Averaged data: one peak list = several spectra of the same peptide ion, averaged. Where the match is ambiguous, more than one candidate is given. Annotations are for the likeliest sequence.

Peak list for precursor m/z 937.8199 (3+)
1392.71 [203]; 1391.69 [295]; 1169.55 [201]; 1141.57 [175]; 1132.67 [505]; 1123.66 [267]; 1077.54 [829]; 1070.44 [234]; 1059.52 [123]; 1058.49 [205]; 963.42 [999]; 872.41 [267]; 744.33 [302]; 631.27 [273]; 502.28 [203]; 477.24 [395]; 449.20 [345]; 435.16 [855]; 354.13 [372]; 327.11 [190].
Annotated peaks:
* 449.20 = a4
* 477.24 = b4
* 1077.54 = y9
* 1123.66 = y20-H2O^2
* 1132.67 = y20^2
* 1391.69 = a13
Suggested sequence: ISYIAPAGQYNLQDTVLELEFQ(+0.98)GIK
Reliability: doubtful
Competing matches: ISYIAPAGQYN(+0.98)LQDTVLELEFQGIK - doubtful; ISYIAPAGQYNLQ(+0.98)DTVLELEFQGIK - doubtful; ISYIAPAGQ(+0.98)YNLQDTVLELEFQGIK - doubtful
Same sequence; the site is what is uncertain.

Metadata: Organism of origin: Zea mays. Fragmentation: HCD. Fragment m/z values are accurate only to about 0.5.